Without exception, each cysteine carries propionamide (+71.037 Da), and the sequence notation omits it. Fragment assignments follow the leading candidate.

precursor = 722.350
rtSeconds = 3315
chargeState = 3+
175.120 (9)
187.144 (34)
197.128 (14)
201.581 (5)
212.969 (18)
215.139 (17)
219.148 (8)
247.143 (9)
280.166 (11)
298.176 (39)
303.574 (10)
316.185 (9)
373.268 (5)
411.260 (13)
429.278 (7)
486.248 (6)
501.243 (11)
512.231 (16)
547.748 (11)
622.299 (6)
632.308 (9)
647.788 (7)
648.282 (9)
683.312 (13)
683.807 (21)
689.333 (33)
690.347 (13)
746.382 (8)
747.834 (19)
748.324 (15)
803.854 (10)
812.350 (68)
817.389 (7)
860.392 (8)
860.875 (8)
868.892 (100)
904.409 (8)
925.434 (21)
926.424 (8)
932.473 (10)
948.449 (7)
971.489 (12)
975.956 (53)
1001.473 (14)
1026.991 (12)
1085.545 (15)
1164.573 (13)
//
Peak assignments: 175.120 (y1); 187.144 (a2); 197.128 (b2-H2O); 215.139 (b2); 298.176 (b3-H2O); 316.185 (b3); 411.260 (b4-H2O); 501.243 (y11^2); 632.308 (y7); 647.788 (y14^2); 683.312 (y15^2); 683.807 (y15^2 iso1); 689.333 (y8); 747.834 (y16^2); 812.350 (y17^2); 817.389 (y9); 868.892 (y18^2); 925.434 (y19^2); 975.956 (y20^2); 1001.473 (y11); 1164.573 (b11)
Call: LTTIIEEAEAAPSQGGGASGQR and a sodium ion in place of a proton (+21.982 Da), position not fixed by the fragments
Confidence: 90%

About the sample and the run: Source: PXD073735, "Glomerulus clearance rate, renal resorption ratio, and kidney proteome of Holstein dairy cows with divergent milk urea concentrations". The material is from Bos taurus. The sample: strain: German Holstein; material: kidney cortex and medulla; medium: total mixed ration, 15% crude protein. Proteins were digested with trypsin. Acquisition was done on Q Exactive HF.